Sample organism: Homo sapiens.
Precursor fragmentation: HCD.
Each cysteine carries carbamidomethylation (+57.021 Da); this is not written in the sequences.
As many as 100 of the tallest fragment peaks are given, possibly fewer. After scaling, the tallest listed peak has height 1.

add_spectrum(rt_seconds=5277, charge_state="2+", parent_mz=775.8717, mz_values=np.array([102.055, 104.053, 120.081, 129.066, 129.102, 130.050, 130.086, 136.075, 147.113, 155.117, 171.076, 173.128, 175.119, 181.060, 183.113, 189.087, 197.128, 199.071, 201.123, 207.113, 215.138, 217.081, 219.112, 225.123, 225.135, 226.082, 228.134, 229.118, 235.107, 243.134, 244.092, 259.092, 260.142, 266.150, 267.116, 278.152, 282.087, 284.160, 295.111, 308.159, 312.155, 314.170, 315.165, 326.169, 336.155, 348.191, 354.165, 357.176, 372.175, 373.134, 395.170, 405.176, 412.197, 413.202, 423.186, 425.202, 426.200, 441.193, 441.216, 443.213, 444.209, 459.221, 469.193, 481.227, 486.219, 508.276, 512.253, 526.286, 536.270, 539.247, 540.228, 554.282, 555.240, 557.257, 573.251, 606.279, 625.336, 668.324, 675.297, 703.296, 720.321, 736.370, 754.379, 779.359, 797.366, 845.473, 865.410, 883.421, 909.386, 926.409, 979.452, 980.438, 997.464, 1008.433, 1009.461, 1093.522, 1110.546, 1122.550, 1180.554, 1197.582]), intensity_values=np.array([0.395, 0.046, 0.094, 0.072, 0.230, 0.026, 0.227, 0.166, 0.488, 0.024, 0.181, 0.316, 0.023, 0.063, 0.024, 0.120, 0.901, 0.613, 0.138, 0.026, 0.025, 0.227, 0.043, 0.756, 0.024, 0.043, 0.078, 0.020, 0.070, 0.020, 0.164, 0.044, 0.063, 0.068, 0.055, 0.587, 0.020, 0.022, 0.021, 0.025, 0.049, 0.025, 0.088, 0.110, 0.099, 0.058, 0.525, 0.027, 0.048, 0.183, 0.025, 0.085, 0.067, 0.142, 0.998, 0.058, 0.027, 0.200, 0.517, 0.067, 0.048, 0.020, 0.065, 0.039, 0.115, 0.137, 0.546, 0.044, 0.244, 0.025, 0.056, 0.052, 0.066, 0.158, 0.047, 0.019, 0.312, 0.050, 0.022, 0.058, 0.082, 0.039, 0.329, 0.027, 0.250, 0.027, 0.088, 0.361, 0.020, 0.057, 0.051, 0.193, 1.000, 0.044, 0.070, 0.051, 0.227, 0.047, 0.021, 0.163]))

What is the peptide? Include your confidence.
[Gln->pyro-Glu]-QIESLNEELAYMK (confidence 99%)

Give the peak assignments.
E immonium at 102.055; M immonium at 104.053; y1-H2O at 129.102; y1-NH3 at 130.086; Y immonium at 136.075; y1 at 147.113; SL-CO internal at 173.128; SL-H2O internal at 183.113; ES-CO internal at 189.087; a2 at 197.128; ES-H2O internal at 199.071; SL internal at 201.123; b2-H2O at 207.113; IE-CO internal at 215.138; ES internal at 217.081; b2 at 225.123; NE-H2O internal at 226.082; LN internal at 228.134; AY internal at 235.107; IE internal at 243.134; NE internal at 244.092; EE internal at 259.092; y2-H2O at 260.142; YM-CO internal at 267.116; y2 at 278.152; YM internal at 295.111; ELA internal at 314.170; SLN internal at 315.165; a3 at 326.169; b3-H2O at 336.155; LAY internal at 348.191; b3 at 354.165; LNE internal at 357.176; EEL internal at 372.175; NEE internal at 373.134; a4 at 413.202; b4-H2O at 423.186; b4 at 441.193; y3 at 441.216; EELA internal at 443.213; ESLN internal at 444.209; LNEE internal at 486.219; y4 at 512.253; a5 at 526.286; b5-H2O at 536.270; b5 at 554.282; y5 at 625.336; b6 at 668.324; y6-H2O at 736.370; y6 at 754.379; b7-H2O at 779.359; b7 at 797.366; y7-H2O at 865.410; y7 at 883.421; b8-NH3 at 909.386; b8 at 926.409; y8-H2O at 979.452; y8-NH3 at 980.438; y8 at 997.464; y10-NH3 at 1180.554; y10 at 1197.582

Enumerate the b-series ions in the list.
b2, b3, b4, b5, b6, b7 and b8.